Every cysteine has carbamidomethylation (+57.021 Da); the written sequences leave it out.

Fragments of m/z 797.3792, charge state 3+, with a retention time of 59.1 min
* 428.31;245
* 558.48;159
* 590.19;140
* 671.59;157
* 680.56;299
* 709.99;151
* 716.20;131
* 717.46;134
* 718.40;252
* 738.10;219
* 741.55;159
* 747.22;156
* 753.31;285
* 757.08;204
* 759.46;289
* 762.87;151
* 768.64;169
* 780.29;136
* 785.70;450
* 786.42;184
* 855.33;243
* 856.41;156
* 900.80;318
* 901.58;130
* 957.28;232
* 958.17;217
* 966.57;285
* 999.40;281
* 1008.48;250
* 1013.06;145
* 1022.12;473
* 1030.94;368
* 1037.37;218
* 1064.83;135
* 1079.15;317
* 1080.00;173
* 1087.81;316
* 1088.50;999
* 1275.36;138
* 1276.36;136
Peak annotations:
590.19 → y6
718.40 → y7
855.33 → y8
428.31 → y8^2+
680.56 → y12^2+
738.10 → y13^2+
966.57 → y17^2+
1030.94 → y18^2+
1087.81 → y19^2+
1275.36 → b11
900.80 → b15^2+
1008.48 → b17^2+
1064.83 → b19^2+
753.31 → b20^3+
1079.15 → y19-H2O^2+
759.46 → b13-H2O^2+
558.48 → y10^2+ or b14^3+
768.64 → b13^2+ or y20^3+
856.41 → y8 isotope
1276.36 → b11 isotope
Best match: SKDQNETLDEDLFHKLTGGQD, very high, 99%
Modifications: none | Precursor mass error: +5.2 ppm

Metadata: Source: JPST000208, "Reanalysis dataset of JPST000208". The sample under study is from Homo sapiens. Sample details: material: cultured cells; health: colorectal cancer; mixed cell lines: SW480 (non-metastatic) and SW620 (metastatic). Proteolytic enzyme: trypsin. Note that the instrument was LTQ Orbitrap Velos. Low-resolution MS/MS; allow 0.5 m/z on fragment masses.